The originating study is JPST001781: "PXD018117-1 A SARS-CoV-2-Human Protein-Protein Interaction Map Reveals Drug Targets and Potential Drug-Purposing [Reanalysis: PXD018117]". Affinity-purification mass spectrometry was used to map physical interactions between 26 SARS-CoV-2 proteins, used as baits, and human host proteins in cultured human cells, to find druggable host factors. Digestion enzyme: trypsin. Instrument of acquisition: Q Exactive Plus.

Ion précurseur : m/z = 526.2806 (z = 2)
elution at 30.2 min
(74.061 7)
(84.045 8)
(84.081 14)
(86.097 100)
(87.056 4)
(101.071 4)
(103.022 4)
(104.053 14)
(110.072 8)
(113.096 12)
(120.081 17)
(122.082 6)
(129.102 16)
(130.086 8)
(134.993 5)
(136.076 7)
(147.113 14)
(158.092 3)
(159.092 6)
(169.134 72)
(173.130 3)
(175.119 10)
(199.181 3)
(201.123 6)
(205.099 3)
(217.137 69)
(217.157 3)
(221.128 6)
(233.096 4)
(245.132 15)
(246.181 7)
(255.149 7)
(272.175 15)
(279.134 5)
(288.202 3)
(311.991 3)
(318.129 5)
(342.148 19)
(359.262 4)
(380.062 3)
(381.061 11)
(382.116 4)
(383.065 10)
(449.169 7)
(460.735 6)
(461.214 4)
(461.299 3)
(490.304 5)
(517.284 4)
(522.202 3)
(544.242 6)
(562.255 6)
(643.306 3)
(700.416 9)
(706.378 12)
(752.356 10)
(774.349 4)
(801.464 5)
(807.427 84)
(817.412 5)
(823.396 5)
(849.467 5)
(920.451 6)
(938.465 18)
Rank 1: LMTSEMLVK
Match probability: 0.99
Next best: none
Mods: none; Precursor error: +1.2 ppm; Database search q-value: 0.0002
Matched peaks:
  86.097 L/I immonium
  807.427 y7
  217.137 a2
  938.465 y8
  129.102 y1-H2O
  245.132 b2
  104.053 M immonium
  84.081 K-NH3 immonium
  147.113 y1
  706.378 y6
  130.086 y1-NH3
  84.045 E-H2O immonium
  246.181 y2
  449.169 int. MTSE
  74.061 T immonium
  920.451 y8-H2O
  544.242 b5-H2O
  460.735 y8-H2O++
  562.255 b5
  490.304 y4
  318.129 int. TSE
  233.096 int. MT
  359.262 y3
  205.099 int. MT-CO